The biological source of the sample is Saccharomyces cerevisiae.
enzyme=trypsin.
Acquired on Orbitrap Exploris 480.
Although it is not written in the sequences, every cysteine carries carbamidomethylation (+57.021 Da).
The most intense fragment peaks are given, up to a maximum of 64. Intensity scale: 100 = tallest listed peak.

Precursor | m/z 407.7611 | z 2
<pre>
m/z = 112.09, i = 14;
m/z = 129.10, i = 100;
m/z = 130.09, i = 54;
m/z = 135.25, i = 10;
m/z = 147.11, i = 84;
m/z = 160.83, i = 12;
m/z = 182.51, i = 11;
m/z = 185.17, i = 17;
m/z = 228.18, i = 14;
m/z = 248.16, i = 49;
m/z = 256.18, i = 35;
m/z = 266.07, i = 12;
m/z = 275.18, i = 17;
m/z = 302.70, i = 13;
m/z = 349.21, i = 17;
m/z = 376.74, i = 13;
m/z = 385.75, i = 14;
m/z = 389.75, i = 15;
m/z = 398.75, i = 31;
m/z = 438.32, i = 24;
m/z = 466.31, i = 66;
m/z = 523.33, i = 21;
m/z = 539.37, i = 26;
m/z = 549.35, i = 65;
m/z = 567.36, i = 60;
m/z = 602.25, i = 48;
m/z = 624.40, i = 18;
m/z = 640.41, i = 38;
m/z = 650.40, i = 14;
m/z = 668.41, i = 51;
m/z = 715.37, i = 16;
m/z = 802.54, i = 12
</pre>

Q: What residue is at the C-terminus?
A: Lysine, K.

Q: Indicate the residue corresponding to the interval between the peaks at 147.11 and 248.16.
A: The distance between the peaks is 101.05, which fits the residue mass of threonine (T), 101.05.

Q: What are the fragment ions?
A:
112.09,immonium R-NH3
129.10,y1-H2O
130.09,y1-NH3
147.11,y1
228.18,a2
248.16,y2
256.18,b2
275.18,b5-H2O++
349.21,y3
398.75,precursor-H2O++
438.32,a4
466.31,b4
539.37,a5
549.35,b5-H2O
567.36,b5
640.41,a6
650.40,b6-H2O
668.41,b6

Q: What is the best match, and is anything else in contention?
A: RVPLTTK
Estimated probability: 95%

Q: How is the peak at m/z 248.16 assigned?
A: It is y2 at m/z 248.16: the last 2 residues (TK), charge 1+.